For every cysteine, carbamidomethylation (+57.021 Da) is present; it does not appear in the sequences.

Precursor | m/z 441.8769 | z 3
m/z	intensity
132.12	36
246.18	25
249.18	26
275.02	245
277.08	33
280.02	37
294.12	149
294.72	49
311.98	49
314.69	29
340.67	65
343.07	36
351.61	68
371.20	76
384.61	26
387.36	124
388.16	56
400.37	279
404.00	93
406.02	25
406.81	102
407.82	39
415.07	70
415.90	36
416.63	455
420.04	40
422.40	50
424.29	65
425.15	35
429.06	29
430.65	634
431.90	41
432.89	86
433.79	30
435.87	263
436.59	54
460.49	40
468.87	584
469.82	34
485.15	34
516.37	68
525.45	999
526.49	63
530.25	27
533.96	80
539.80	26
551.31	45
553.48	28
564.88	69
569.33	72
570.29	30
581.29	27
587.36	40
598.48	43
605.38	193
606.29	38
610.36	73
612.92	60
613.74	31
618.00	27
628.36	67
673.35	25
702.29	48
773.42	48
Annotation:
246.18,y2 +VK
530.25,y4 +FH
587.36,y5 +G
294.12,y5(2+)
702.29,y6 +D
773.42,y7 +A
387.36,y7(2+)
468.87,y8(2+) +Y
525.45,y9(2+) +L
605.38,y10(2+) +C
404.00,y10(3+)
275.02,b2 +NC
551.31,b4 +LY
435.87,parent-H2O(3+)
Proposed sequence: NCLYADGFHVK, firm, 99%
Modifications: only the fixed ones
Chemical formula: C59H86N16O17S
Monoisotopic mass: 1322.6078 Da
Share of listed intensity explained: 45%
Cleavages seen: 8 of 10
Observed mass: 1322.609 Da
Stretches of unproven order: F8-H9, V10-K11

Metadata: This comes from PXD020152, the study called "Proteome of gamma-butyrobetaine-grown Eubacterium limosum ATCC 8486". organism=Eubacterium limosum. Sample conditions: strain: ATCC 8486; genome: CP019962.1; material: cells; treatment: gamma-butyrobetaine as growth substrate; dose: 50 mM; medium: defined anaerobic low salt medium. Proteolysis: trypsin. Measurements were performed with Orbitrap Fusion as the instrument. Fragment masses are of low resolution, good to about 0.5 m/z.